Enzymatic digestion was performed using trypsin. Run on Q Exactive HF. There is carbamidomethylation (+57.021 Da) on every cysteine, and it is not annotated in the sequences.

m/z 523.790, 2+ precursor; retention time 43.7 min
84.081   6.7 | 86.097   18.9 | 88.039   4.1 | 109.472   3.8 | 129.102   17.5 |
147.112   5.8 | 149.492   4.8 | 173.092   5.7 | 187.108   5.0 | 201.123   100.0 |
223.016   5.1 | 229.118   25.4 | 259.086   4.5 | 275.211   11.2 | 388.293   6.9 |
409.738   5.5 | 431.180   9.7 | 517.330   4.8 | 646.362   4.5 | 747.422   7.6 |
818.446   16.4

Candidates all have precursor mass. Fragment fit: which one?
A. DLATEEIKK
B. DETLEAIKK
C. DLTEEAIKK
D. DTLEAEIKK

(A)
Matching b and y ions: 8 for A, 3 for B, 6 for C and 4 for D.

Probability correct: 0.99
Assigned peaks: 147.112: y1, 275.211: y2, 388.293: y3, 517.330: y4, 747.422: y6, 818.446: y7, 409.738: y7 2+, 229.118: b2, 129.102: y1-H2O, 88.039: a1, 201.123: a2, 173.092: int AT, 84.081: immonium K-NH3, 86.097: immonium L/I